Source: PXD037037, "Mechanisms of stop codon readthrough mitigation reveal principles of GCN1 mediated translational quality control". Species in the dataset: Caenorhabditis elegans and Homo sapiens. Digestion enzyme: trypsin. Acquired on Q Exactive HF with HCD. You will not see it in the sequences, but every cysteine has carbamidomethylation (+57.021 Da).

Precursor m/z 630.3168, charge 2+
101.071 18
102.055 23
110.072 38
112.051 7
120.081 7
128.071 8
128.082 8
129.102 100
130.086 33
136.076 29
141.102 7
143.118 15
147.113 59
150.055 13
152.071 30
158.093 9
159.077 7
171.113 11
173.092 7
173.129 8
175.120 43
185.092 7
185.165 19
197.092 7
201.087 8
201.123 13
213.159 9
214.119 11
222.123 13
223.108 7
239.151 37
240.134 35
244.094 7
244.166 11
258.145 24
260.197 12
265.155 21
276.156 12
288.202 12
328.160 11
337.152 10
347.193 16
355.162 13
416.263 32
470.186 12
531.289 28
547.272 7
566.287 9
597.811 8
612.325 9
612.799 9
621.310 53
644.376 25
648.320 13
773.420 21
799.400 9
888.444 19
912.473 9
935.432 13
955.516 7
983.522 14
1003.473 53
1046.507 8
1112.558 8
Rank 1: QKDDEIDQLR
ID confidence: 99%
Modifications: none
Monoisotopic mass: 1258.6153 Da
Protein match: Non-muscle myosin heavy chain II (nmy-2, Q22869)
Protein positions: 6-15
Observed mass: 1258.619 Da
Residues whose order the peaks leave open: none
Marked peaks:
101.071 18 a1+
102.055 23 imm. E
110.072 38 unknown
112.051 7 unknown
120.081 7 unknown
128.071 8 unknown
128.082 8 unknown
129.102 100 unknown
130.086 33 unknown
136.076 29 unknown
141.102 7 unknown
143.118 15 unknown
147.113 59 unknown
150.055 13 unknown
152.071 30 unknown
158.093 9 y1-NH3+
159.077 7 unknown
171.113 11 unknown
173.092 7 unknown
173.129 8 unknown
175.120 43 y1+
185.092 7 unknown
185.165 19 unknown
197.092 7 unknown
201.087 8 unknown
201.123 13 unknown
213.159 9 unknown
214.119 11 unknown
222.123 13 unknown
223.108 7 unknown
239.151 37 b2-H2O+
240.134 35 b2-NH3+
244.094 7 unknown
244.166 11 unknown
258.145 24 unknown
260.197 12 unknown
265.155 21 unknown
276.156 12 unknown
288.202 12 y2+
328.160 11 unknown
337.152 10 unknown
347.193 16 unknown
355.162 13 b3-NH3+
416.263 32 y3+
470.186 12 b4-NH3+
531.289 28 y4+
547.272 7 unknown
566.287 9 y9++
597.811 8 unknown
612.325 9 unknown
612.799 9 unknown
621.310 53 prec-H2O++
644.376 25 y5+
648.320 13 unknown
773.420 21 y6+
799.400 9 unknown
888.444 19 y7+
912.473 9 unknown
935.432 13 unknown
955.516 7 unknown
983.522 14 unknown
1003.473 53 y8+
1046.507 8 unknown
1112.558 8 unknown